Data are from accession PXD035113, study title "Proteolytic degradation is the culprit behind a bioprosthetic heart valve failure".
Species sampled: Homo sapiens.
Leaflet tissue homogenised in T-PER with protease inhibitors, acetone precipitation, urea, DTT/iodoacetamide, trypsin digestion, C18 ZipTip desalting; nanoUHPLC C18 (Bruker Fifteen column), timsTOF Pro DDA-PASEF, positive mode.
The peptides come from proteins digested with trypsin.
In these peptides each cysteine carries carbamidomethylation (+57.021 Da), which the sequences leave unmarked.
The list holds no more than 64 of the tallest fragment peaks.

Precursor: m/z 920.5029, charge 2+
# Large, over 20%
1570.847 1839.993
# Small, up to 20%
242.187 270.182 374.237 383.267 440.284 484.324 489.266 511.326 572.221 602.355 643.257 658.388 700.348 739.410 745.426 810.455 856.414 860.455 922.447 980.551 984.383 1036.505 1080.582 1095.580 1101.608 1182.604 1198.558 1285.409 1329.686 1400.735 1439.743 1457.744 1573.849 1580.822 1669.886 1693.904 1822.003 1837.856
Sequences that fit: {"VSKAVEVM[Oxidation]IQHVENLK": 0.90}
Modifications: oxidation on M8
Elemental formula: C80H138N22O25S
Theoretical neutral mass: 1838.9924 Da
Share of listed intensity explained: 13%
Cleavages seen: 6 of 15
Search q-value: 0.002
Organism: Homo sapiens
Matched peaks: 242.187 is y2-H2O, 374.237 is y3, 602.355 is y5, 739.410 is y6, 860.455 is b8, 980.551 is y8, 1101.608 is b10, 1580.822 is b14, 1693.904 is b15